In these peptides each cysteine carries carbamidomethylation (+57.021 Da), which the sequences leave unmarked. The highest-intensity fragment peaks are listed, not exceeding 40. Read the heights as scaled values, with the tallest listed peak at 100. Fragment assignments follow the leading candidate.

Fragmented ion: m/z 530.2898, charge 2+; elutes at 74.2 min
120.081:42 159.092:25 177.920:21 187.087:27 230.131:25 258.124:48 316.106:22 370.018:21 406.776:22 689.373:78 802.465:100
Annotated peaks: 689.373 [y_5] | 802.465 [y_6] | 258.124 [b_2] | 230.131 [a_2] | 159.092 [Imm-W]
Candidate peptides: {"AWINWLTR": "70%"}
Measured neutral mass: 1058.565 Da

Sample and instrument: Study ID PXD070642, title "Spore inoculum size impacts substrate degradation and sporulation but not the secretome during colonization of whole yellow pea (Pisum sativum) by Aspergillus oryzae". The study covers Lathyrus oleraceus and Aspergillus oryzae RIB40. Experimental condition: material: aqueous extract of colonized pea; time: 7 days; medium: whole yellow pea (solid-state fermentation). The proteins were cleaved with trypsin. The experiment used Orbitrap Exploris 480 as its mass spectrometer.